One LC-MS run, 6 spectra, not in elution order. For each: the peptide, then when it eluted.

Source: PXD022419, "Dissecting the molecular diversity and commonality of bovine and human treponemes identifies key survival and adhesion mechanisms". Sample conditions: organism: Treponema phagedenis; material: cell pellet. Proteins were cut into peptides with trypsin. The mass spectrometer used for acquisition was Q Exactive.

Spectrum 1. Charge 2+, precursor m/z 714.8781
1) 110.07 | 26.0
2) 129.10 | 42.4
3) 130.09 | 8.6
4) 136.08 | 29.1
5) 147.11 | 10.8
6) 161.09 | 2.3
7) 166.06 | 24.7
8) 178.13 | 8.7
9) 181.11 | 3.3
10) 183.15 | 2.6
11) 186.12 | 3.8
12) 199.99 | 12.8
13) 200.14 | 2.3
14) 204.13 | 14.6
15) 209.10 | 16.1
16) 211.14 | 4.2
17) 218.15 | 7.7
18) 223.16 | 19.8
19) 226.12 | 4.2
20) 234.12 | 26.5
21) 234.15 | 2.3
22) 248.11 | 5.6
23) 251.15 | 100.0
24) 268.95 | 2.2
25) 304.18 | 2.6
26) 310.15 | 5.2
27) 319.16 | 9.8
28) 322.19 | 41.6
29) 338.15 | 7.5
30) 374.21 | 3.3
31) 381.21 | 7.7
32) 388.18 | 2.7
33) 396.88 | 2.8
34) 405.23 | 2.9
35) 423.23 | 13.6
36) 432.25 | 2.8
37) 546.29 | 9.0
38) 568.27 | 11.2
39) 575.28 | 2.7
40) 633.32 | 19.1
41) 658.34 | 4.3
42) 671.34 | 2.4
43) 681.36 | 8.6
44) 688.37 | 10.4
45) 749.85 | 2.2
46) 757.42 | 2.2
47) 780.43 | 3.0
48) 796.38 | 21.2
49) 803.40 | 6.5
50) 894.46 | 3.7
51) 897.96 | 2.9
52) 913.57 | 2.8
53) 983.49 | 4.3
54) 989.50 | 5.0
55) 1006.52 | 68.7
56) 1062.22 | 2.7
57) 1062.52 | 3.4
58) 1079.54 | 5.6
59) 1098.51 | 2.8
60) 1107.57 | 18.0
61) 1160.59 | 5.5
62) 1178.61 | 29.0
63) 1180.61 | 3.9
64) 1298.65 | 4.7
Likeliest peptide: LHATPLYSNLDGK (prob. 99%)
Fragment matches: 110.07 -> imm H, 129.10 -> y1-H2O, 130.09 -> y1-NH3, 136.08 -> imm Y, 147.11 -> y1, 181.11 -> internal-HA-CO, 183.15 -> internal-PL-CO, 186.12 -> y2-H2O, 204.13 -> y2, 209.10 -> internal-HA, 211.14 -> internal-PL, 223.16 -> a2, 251.15 -> b2, 304.18 -> b3-H2O, 310.15 -> internal-HAT, 319.16 -> y3, 322.19 -> b3, 374.21 -> internal-PLY, 405.23 -> b4-H2O, 423.23 -> b4, 432.25 -> y4, 546.29 -> y5, 575.28 -> internal-PLYSN, 633.32 -> y6, 658.34 -> y12²⁺, 688.37 -> internal-PLYSNL, 796.38 -> y7, 989.50 -> y9-NH3, 1006.52 -> y9, 1107.57 -> y10, 1160.59 -> y11-H2O, 1178.61 -> y11
Elution time: 36.4 minutes

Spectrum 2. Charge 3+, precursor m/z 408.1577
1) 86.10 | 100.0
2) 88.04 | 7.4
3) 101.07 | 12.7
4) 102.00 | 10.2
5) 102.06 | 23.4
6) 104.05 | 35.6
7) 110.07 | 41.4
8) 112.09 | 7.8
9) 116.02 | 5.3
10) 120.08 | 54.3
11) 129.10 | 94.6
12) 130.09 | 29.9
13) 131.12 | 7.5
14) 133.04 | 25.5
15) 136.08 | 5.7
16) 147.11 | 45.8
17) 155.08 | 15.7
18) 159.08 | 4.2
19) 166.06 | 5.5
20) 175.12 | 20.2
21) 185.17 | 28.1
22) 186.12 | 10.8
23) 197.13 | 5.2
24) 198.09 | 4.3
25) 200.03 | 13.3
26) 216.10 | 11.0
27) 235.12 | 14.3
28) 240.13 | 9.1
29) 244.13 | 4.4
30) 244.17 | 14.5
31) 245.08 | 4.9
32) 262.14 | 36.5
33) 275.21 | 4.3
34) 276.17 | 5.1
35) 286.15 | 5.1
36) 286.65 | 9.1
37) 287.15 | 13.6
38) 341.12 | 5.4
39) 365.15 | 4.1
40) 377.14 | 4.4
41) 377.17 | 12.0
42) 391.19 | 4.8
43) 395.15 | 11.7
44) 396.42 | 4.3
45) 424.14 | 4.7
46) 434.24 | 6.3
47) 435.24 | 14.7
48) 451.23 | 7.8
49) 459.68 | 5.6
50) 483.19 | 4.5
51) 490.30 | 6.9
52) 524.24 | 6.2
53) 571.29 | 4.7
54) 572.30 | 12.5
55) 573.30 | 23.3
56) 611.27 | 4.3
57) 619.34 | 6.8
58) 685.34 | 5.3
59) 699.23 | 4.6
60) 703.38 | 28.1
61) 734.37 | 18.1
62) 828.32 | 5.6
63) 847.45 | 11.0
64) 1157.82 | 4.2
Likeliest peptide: C(+57.02)PHC(+57.02)GSFDDK (prob. 99%)
Fragment matches: 88.04 -> imm D, 110.07 -> imm H, 120.08 -> imm F, 129.10 -> y1-H2O, 130.09 -> y1-NH3, 133.04 -> a1, 147.11 -> y1, 244.13 -> y2-H2O, 262.14 -> y2, 341.12 -> b6-H2O²⁺, 377.14 -> b3-H2O, 377.17 -> y3, 395.15 -> b3, 483.19 -> y8²⁺, 524.24 -> y4, 611.27 -> y5, 828.32 -> y7
Elution time: 17.8 minutes

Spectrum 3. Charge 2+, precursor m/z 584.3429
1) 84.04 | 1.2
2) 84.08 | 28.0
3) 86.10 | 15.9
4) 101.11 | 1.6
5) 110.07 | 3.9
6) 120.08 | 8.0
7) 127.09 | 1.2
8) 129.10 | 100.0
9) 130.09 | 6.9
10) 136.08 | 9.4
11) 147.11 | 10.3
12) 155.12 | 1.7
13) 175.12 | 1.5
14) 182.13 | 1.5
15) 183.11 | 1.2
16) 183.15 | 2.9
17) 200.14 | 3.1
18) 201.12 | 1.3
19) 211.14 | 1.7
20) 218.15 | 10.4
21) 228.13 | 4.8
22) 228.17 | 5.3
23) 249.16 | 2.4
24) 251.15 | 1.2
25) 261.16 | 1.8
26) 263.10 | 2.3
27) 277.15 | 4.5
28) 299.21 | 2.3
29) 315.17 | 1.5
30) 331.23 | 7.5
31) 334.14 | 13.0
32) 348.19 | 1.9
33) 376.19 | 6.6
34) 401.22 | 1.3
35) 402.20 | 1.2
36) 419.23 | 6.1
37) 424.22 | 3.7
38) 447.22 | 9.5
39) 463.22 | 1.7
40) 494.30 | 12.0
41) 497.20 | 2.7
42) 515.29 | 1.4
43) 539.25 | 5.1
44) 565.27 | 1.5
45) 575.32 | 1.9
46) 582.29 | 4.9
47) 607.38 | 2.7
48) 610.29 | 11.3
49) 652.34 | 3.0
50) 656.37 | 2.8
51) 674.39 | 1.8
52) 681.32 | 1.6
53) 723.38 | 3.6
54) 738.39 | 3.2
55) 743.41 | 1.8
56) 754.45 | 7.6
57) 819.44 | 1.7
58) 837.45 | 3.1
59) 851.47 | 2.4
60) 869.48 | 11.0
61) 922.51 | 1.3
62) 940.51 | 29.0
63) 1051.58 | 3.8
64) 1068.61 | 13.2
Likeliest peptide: VKADFIYLAK (prob. 99%)
Fragment matches: 84.08 -> imm K-NH3, 86.10 -> imm L/I, 101.11 -> imm K, 120.08 -> imm F, 129.10 -> y1-H2O, 130.09 -> y1-NH3, 136.08 -> imm Y, 147.11 -> y1, 200.14 -> y2-H2O, 201.12 -> y2-NH3, 211.14 -> b2-NH3, 218.15 -> y2, 228.17 -> b2, 249.16 -> internal-IY-CO, 261.16 -> internal-FI, 263.10 -> internal-DF, 277.15 -> internal-IY, 299.21 -> b3, 315.17 -> internal-KAD, 331.23 -> y3, 334.14 -> internal-ADF, 348.19 -> internal-YLA, 376.19 -> internal-DFI, 419.23 -> b7²⁺, 424.22 -> internal-FIY, 447.22 -> internal-ADFI, 494.30 -> y4, 539.25 -> internal-DFIY, 607.38 -> y5, 656.37 -> b6-H2O, 674.39 -> b6, 754.45 -> y6, 819.44 -> b7-H2O, 837.45 -> b7, 851.47 -> y7-H2O, 869.48 -> y7, 922.51 -> y8-H2O, 940.51 -> y8, 1051.58 -> y9-NH3, 1068.61 -> y9
Elution time: 43.6 minutes

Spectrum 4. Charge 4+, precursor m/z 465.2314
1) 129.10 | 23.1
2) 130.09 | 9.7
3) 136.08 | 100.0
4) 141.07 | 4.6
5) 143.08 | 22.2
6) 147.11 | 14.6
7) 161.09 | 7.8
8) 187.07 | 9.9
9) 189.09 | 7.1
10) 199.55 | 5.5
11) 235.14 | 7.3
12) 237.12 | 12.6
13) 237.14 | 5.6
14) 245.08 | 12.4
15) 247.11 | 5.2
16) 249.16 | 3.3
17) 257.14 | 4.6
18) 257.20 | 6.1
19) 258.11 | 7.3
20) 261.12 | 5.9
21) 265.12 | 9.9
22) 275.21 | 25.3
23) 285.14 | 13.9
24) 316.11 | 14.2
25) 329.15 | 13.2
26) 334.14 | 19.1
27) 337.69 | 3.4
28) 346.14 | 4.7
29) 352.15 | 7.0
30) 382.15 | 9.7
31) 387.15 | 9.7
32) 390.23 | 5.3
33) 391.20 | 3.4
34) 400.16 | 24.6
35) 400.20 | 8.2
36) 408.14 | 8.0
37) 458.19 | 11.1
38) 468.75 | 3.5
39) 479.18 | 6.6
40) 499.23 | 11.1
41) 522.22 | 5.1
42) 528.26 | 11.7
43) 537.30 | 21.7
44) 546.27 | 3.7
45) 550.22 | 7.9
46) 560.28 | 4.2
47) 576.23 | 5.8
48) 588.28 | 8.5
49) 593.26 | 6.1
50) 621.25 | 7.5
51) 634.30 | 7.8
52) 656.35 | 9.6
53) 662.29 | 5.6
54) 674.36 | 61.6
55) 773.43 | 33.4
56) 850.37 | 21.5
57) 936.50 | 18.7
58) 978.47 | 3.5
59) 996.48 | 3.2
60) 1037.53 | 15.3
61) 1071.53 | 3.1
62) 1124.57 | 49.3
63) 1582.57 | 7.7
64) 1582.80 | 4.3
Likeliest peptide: AAADEYISTYVHFDKK (prob. 99%)
Fragment matches: 129.10 -> y1-H2O, 130.09 -> y1-NH3, 136.08 -> imm Y, 143.08 -> b2, 147.11 -> y1, 161.09 -> internal-ST-CO, 187.07 -> internal-AD, 189.09 -> internal-ST, 237.12 -> internal-TY-CO, 237.14 -> internal-VH, 245.08 -> internal-DE, 247.11 -> internal-TY-H2O, 257.14 -> internal-HF-CO, 257.20 -> y2-H2O, 258.11 -> internal-AAD, 265.12 -> internal-TY, 275.21 -> y2, 285.14 -> internal-HF, 316.11 -> internal-ADE, 329.15 -> b4, 334.14 -> internal-STY-H2O, 337.69 -> y5²⁺, 352.15 -> internal-STY, 387.15 -> internal-AADE, 390.23 -> y3, 391.20 -> internal-FDK, 400.16 -> internal-HFD, 400.20 -> internal-YVH, 408.14 -> internal-DEY, 458.19 -> b5, 468.75 -> y7²⁺, 479.18 -> internal-ADEY, 499.23 -> internal-VHFD, 528.26 -> internal-HFDK, 537.30 -> y4, 593.26 -> a6, 621.25 -> b6, 656.35 -> y5-H2O, 674.36 -> y5, 773.43 -> y6, 936.50 -> y7, 1037.53 -> y8, 1124.57 -> y9
Elution time: 48.9 minutes

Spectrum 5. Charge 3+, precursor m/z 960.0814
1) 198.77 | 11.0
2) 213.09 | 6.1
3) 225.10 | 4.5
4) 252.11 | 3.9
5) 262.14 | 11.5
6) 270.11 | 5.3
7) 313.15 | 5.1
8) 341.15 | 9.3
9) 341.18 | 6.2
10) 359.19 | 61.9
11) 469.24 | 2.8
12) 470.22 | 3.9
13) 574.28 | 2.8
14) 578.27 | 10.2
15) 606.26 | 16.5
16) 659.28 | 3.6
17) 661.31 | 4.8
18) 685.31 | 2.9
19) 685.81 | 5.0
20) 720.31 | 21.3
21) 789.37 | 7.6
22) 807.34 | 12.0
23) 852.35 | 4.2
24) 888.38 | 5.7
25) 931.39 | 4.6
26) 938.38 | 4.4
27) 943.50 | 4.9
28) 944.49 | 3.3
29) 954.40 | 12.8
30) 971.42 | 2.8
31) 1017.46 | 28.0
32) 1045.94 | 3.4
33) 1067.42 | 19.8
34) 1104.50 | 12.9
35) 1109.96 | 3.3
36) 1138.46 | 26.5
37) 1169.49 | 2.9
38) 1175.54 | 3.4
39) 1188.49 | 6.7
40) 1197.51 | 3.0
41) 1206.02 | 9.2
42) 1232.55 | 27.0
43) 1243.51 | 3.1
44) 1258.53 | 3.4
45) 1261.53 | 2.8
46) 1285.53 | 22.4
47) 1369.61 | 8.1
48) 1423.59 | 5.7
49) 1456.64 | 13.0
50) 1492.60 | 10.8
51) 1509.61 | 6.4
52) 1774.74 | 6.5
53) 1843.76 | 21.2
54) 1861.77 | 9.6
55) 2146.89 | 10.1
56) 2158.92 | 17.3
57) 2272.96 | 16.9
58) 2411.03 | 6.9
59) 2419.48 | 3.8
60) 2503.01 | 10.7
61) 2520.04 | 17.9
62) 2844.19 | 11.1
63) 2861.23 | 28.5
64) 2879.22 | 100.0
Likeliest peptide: (-17.03)-QGTAQHNSMEAFHSHGASPMGASSQPDK (prob. 99%)
Fragment matches: 213.09 -> internal-PD, 225.10 -> internal-HS, 252.11 -> internal-HN, 262.14 -> y2, 270.11 -> b3, 313.15 -> a4, 341.15 -> b4, 341.18 -> y3-H2O, 359.19 -> y3, 469.24 -> y4-H2O, 470.22 -> y4-NH3, 574.28 -> y5, 578.27 -> a6, 606.26 -> b6, 661.31 -> y6, 685.31 -> y14²⁺, 720.31 -> b7, 789.37 -> y8, 807.34 -> b8, 852.35 -> b16²⁺, 931.39 -> b18²⁺, 938.38 -> b9, 954.40 -> precursor-NH3³⁺, 1017.46 -> y10, 1067.42 -> b10, 1104.50 -> y11, 1138.46 -> b11, 1175.54 -> y12, 1232.55 -> y13, 1285.53 -> b12, 1369.61 -> y14, 1456.64 -> y15, 1492.60 -> b14-NH3, 1509.61 -> b14, 1774.74 -> b17, 1843.76 -> b18-H2O, 1861.77 -> b18, 2146.89 -> b21, 2158.92 -> y21, 2272.96 -> y22, 2503.01 -> b25-NH3, 2520.04 -> b25
Elution time: 31.8 minutes

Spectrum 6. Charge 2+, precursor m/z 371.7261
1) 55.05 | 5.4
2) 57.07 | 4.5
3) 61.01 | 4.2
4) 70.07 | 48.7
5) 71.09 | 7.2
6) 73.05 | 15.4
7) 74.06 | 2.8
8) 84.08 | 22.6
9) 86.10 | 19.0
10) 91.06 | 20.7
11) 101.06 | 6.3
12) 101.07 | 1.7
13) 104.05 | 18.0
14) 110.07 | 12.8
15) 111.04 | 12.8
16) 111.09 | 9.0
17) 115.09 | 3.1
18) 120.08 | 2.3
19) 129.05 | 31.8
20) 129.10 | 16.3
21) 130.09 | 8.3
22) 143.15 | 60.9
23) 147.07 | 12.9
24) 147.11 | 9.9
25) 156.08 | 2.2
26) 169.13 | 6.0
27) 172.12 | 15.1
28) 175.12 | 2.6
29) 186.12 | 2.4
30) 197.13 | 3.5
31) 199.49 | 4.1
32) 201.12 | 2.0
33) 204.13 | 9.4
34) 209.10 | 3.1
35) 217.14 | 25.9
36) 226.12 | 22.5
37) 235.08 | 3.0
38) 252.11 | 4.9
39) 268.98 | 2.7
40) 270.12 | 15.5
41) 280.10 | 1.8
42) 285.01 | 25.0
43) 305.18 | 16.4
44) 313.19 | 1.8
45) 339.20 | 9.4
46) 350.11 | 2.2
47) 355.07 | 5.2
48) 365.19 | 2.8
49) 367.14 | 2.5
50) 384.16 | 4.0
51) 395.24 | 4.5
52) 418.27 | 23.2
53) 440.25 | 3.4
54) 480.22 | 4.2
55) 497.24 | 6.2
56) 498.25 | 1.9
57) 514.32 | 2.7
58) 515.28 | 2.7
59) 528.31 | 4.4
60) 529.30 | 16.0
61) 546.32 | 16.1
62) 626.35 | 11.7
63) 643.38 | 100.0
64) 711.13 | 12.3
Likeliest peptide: VPQITGK (prob. 99%)
Fragment matches: 70.07 -> imm P, 74.06 -> imm T, 84.08 -> imm K-NH3, 86.10 -> imm L/I, 101.07 -> imm Q, 129.10 -> y1-H2O, 130.09 -> y1-NH3, 147.11 -> y1, 169.13 -> a2, 186.12 -> y2-H2O, 197.13 -> b2, 201.12 -> y4-NH3²⁺, 204.13 -> y2, 305.18 -> y3, 313.19 -> y6-H2O²⁺, 339.20 -> internal-PQI, 418.27 -> y4, 440.25 -> internal-PQIT, 528.31 -> y5-H2O, 529.30 -> y5-NH3, 546.32 -> y5, 626.35 -> y6-NH3, 643.38 -> y6
Elution time: 23.1 minutes